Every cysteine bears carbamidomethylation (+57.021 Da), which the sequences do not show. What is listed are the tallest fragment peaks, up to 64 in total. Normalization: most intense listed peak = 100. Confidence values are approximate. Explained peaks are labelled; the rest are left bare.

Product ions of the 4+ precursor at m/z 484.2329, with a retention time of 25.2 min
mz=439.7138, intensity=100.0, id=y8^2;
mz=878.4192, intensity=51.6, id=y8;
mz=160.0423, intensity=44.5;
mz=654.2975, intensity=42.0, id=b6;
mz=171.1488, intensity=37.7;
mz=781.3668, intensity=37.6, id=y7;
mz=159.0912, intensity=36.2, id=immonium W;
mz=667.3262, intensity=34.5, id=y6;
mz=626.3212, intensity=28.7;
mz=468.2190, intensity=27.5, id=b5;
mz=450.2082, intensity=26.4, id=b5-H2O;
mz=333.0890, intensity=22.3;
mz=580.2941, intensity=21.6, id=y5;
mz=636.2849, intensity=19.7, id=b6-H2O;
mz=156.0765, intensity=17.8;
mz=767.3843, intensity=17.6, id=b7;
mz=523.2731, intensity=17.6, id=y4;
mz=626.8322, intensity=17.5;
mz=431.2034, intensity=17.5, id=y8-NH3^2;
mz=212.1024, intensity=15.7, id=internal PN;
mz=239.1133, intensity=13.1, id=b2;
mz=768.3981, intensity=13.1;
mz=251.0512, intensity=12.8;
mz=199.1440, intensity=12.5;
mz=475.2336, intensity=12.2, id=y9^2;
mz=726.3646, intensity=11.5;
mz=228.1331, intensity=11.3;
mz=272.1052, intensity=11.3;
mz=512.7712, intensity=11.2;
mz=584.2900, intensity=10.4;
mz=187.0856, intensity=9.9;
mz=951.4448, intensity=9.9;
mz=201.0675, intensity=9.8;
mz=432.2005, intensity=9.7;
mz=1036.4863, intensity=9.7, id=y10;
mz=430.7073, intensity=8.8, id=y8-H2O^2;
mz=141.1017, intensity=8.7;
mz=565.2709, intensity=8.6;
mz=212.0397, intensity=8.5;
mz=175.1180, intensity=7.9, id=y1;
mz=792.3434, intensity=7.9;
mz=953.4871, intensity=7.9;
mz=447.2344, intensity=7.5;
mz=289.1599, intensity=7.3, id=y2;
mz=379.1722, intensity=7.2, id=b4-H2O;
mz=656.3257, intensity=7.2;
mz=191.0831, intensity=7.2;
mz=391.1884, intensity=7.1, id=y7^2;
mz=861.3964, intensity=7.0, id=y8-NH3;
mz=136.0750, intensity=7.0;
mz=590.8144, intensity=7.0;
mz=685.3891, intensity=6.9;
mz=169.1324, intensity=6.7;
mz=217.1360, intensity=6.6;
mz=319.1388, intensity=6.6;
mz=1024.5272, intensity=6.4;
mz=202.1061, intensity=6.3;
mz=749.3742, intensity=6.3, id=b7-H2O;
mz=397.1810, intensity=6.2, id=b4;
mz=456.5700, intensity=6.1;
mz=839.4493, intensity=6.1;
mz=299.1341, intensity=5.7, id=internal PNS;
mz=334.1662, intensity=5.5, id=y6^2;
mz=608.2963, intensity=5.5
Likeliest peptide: HTASAWLMSAPNSGPHNR (confidence 99%)
Precursor mass error: +0.6 ppm; Matched intensity: 57%; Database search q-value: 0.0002; Source protein: N-acetylmuramoyl-L-alanine amidase (PGLYRP2, Q96PD5); Residues: 48-65; Protein's organism: Homo sapiens; Stretches of unproven order: H1-T2, A3-S4, P15-H16
Likely co-fragmented peptide: VVAGVANALAHKYH/3 at m/z 483.94, with 156.0765 -> y1, 199.1440 -> b2, 319.1388 -> y2, 447.2344 -> y3, 584.2900 -> y4, 839.4493 -> y7, 953.4871 -> y8, 1024.5272 -> y9

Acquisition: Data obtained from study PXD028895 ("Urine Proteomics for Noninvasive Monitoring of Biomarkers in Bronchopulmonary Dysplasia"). Sample: Homo sapiens. Conditions of this sample: material: urine; time: within 72 hours of birth; extract: MStern Blotting tryptic digest. The proteins underwent trypsin digestion. The mass spectrometer used was Q Exactive, with HCD as the fragmentation method.